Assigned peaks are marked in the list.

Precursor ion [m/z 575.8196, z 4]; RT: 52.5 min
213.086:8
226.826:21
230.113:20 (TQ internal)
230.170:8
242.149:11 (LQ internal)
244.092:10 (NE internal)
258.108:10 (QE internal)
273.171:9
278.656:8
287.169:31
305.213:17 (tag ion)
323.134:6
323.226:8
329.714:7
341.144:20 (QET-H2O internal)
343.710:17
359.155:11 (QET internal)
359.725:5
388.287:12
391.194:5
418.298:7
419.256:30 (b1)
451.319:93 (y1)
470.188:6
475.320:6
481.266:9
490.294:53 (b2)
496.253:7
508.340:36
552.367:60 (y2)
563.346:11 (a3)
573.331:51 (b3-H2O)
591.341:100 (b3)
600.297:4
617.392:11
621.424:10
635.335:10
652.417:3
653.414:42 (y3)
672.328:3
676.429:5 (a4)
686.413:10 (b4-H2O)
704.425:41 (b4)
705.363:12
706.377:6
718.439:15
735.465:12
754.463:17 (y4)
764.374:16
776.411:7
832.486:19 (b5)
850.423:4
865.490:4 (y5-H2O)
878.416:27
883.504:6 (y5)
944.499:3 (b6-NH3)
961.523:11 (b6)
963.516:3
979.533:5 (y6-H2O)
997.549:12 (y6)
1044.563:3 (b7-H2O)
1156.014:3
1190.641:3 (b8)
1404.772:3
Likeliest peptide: (+304.21)-NATLQETQINETTTK(+304.21)
Est. probability: 99%
PTMs: a TMTpro tag on the N-terminus and a TMTpro tag on K15
Molecular formula: C85[13C]14H168N22[15N]4O35
Calculated monoisotopic mass: 2299.2516 Da
Mass error: -1.0 ppm
Intensity explained: 65%
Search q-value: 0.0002

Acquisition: The sample originates from Bdellovibrio bacteriovorus HD100. Sample details: strain: HD100 and K-12 MG1655; material: cell pellet; genotype: wild type; medium: Ca/HEPES buffer. Digestion was done with trypsin. Source instrument: Orbitrap Fusion Lumos.